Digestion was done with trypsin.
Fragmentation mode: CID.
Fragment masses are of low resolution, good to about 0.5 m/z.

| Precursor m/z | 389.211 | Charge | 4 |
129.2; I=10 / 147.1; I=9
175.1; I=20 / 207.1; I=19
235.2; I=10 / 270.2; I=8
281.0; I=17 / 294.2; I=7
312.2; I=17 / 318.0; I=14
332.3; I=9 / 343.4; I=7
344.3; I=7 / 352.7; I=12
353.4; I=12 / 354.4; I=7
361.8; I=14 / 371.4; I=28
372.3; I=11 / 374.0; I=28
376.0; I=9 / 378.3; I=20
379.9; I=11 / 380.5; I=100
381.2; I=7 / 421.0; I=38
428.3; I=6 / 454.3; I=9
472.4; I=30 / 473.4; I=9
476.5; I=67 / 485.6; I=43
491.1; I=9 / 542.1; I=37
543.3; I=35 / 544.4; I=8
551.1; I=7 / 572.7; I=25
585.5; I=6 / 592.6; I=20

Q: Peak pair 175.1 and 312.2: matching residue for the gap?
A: The spacing comes out at 137.1. That corresponds to histidine (H), residue mass 137.1.

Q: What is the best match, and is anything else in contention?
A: RITTIEHEYVHR 0.99

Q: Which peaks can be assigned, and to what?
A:
* 129.2 = a(1)+
* 175.1 = y(1)+
* 270.2 = b(2)+
* 294.2 = y(2)-H2O+
* 312.2 = y(2)+
* 343.4 = a(3)+
* 361.8 = y(8)+++
* 371.4 = b(3)+
* 421.0 = y(6)++
* 454.3 = b(4)-H2O+
* 472.4 = b(4)+
* 473.4 = b(4)+ isotope
* 485.6 = y(7)++
* 491.1 = b(8)++
* 542.1 = y(8)++
* 572.7 = b(9)++
* 585.5 = b(5)+
* 592.6 = y(9)++

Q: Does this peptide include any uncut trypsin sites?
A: Total missed: 1 (after R1).